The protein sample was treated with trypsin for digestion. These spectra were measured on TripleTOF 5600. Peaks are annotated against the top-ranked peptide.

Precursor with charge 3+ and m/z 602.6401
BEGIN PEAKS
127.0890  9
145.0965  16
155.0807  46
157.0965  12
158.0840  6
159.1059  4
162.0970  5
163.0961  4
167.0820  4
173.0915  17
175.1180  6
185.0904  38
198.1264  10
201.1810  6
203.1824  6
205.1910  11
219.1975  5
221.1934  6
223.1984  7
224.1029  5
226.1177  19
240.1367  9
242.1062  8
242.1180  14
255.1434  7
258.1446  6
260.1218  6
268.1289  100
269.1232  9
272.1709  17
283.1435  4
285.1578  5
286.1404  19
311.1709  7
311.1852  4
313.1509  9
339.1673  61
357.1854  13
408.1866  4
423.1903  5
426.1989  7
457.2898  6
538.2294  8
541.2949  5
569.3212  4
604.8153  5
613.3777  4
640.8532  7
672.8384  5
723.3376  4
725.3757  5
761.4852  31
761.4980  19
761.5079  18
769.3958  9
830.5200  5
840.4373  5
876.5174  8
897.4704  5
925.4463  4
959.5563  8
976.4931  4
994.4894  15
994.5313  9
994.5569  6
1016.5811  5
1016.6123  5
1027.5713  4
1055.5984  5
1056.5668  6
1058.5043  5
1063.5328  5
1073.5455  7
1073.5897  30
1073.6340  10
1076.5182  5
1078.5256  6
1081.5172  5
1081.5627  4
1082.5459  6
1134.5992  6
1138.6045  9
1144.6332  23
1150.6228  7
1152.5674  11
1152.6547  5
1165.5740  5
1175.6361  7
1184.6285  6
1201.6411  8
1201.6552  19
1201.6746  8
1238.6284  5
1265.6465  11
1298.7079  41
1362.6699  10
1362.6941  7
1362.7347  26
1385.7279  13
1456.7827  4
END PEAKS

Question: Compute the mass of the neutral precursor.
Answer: 1804.898 Da, found by subtracting 1.00728 from the m/z and multiplying the difference by 3.

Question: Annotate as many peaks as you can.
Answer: y1 +R at 175.12; y2 +P at 272.17; y4 +GK[+304.2054] at 761.50; y5 +D at 876.52; y9^2+ at 604.82; y10 +G at 1265.65; y11 +P at 1362.69; y12^2+ +S at 725.38; b2 +[+42.0106]-AA at 185.09; b3 +T at 286.14; y2-NH3 at 255.14; y6-CH4SO at 959.56; y7-CH4SO at 1016.58; y7-NH3 at 1063.53; y8-CH4SO at 1073.59; y9-CH4SO at 1144.63; y10-CH4SO at 1201.66; y11-CH4SO at 1298.71; y13-CH4SO at 1456.78; b2-H2O at 167.08; b3-H2O at 268.13; b4-H2O at 339.17; b5-H2O at 426.20; a2 at 157.10; a3 at 258.14; int(PGA) at 226.12; int(TAS) at 260.12; int(ASPG) at 313.15

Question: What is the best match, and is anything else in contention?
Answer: [+42.0106]-AATASPGAGGM[+15.9949]DGK[+304.2054]PR
ID confidence: 99%

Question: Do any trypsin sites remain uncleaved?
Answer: It has none.

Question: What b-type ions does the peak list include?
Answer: b2 and b3.

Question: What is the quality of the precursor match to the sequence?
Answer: That is an error of -3.3 ppm, since the calculated m/z is 602.6421.